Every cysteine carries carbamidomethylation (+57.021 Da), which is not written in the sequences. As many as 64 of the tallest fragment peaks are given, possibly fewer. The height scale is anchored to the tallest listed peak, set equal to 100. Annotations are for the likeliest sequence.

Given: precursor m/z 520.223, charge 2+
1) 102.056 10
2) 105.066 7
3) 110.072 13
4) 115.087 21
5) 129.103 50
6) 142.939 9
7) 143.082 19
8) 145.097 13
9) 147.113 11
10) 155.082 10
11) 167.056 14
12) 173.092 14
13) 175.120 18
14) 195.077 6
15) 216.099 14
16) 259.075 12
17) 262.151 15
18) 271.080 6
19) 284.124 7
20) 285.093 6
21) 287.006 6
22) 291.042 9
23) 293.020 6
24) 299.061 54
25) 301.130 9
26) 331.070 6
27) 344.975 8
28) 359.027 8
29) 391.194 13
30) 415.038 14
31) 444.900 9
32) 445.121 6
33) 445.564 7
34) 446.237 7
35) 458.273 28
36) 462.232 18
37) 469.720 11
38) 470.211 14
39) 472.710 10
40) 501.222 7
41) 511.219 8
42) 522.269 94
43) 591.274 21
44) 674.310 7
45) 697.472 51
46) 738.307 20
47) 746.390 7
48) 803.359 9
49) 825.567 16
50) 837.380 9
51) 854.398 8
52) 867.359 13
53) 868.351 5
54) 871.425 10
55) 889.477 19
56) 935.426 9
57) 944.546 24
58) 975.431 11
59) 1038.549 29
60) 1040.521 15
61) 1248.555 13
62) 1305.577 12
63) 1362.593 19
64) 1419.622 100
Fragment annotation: 175.120 y1 +R, 262.151 y2 +S, 391.194 y3 +E, 462.232 y4 +A, 591.274 y5 +E, 738.307 y6 +M[+15.9949], 867.359 y7 +E, 173.092 b2 +AT, 674.310 y6-CH4SO, 803.359 y7-CH4SO, 155.082 b2-H2O, 284.124 b3-H2O, 145.097 a2, 511.219 p-H2O 2+, 102.056 imm E
Sequences that fit: {"ATEM[+15.9949]EAESR": "99%"}
Mods: oxidation on M4
Bonds covered: 7 of 8
Protein: Nuclear mitotic apparatus protein 1 (Numa1, E9Q7G0)
Protein positions: 730-738
Organism: Mus musculus

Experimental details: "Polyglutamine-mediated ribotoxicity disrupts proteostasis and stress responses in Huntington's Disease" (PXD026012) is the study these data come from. Organisms in this study: Homo sapiens and Mus musculus. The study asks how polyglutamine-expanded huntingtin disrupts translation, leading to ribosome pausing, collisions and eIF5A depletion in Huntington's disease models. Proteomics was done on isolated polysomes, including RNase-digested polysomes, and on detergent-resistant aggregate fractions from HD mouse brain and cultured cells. Recorded for this sample: method: HCD, Orbitrap MS/MS peak list (MaxQuant). Peptides were generated by digestion with trypsin. Note that fragments of known charge are reported as if singly charged.